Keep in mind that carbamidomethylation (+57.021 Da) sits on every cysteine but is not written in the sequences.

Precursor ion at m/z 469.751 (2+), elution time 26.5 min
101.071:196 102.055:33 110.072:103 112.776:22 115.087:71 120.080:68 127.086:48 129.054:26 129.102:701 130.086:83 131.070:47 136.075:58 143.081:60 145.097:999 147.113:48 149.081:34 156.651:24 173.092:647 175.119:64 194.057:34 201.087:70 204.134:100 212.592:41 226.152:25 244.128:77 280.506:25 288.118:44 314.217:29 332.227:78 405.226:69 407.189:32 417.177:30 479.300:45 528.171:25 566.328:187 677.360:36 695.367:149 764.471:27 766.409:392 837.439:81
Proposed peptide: TAAESFKGK
Est. probability: 99%
Elemental formula: C41H67N11O14
Theoretical neutral mass: 937.4869 Da
Intensity explained: 81%
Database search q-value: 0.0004
Species: Homo sapiens
Assignments: y1 (147.113); y2 (204.134); y3 (332.227); y4 (479.300); y5 (566.328); y6 (695.367); y7 (766.409); y8 (837.439); b2 (173.092); b3 (244.128); y1-H2O (129.102); y1-NH3 (130.086); y3-H2O (314.217); y6-H2O (677.360); a2 (145.097); int(AA-CO) (115.087); int(AA) (143.081); int(AE) (201.087); int(AES) (288.118); immonium E (102.055); immonium F (120.080)

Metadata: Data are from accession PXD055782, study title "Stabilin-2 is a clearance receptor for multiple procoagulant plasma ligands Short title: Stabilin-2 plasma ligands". The specimen is from Homo sapiens. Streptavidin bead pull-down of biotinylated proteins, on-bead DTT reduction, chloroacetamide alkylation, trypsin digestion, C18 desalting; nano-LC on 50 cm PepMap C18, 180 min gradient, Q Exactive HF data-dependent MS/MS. The sample: material: cultured cells incubated with human plasma; treatment: human plasma and biotin (TurboID proximity labeling); extract: streptavidin pull-down of biotinylated proteins. Enzyme: trypsin. The fragments were produced by HCD.